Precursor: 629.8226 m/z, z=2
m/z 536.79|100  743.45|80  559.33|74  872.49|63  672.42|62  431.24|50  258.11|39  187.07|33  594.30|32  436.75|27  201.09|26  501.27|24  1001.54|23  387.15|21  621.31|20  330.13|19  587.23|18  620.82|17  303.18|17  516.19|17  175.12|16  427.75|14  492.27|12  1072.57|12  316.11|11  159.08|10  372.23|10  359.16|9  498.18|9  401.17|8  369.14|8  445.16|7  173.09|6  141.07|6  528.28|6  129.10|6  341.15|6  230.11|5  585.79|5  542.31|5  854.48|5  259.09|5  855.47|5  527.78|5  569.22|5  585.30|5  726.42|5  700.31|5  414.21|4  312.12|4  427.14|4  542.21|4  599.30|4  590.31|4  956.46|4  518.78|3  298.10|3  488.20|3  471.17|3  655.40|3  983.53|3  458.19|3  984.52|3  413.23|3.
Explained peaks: 175.12 -> y1 +R, 303.18 -> y2 +Q, 431.24 -> y3 +Q, 559.33 -> y4 +K, 672.42 -> y5 +L, 743.45 -> y6 +A, 372.23 -> y6²⁺, 872.49 -> y7 +E, 436.75 -> y7²⁺, 1001.54 -> y8 +E, 501.27 -> y8²⁺, 1072.57 -> y9 +A, 536.79 -> y9²⁺, 594.30 -> y10²⁺ +D, 187.07 -> b2 +AD, 258.11 -> b3 +A, 387.15 -> b4 +E, 516.19 -> b5 +E, 587.23 -> b6 +A, 700.31 -> b7 +L, 956.46 -> b9 +KQ, 413.23 -> y3-H2O, 414.21 -> y3-NH3, 542.31 -> y4-NH3, 726.42 -> y6-NH3, 854.48 -> y7-H2O, 855.47 -> y7-NH3, 427.75 -> y7-H2O²⁺, 983.53 -> y8-H2O, 984.52 -> y8-NH3, 492.27 -> y8-H2O²⁺, 527.78 -> y9-H2O²⁺, 528.28 -> y9-NH3²⁺, 585.30 -> y10-H2O²⁺, 585.79 -> y10-NH3²⁺, 369.14 -> b4-H2O, 498.18 -> b5-H2O, 569.22 -> b6-H2O, 159.08 -> a2, 230.11 -> a3, 359.16 -> a4, 488.20 -> a5, 620.82 -> prec-H2O²⁺, 621.31 -> prec-NH3²⁺, 173.09 -> AE-CO internal, 201.09 -> AE internal, 298.10 -> DAE-H2O internal, 312.12 -> AEE-H2O internal, 316.11 -> DAE internal, 330.13 -> AEE internal, 401.17 -> AEEA internal, 445.16 -> DAEE internal
Candidate: ADAEEALKQQR 99%
Mods: none
Calculated mass: 1257.6313 Da
Bond coverage: 10 of 10
Observed mass: 1257.631 Da

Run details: The sample: run type: standard. The fragments were produced by HCD. The sample consists of synthetic peptides.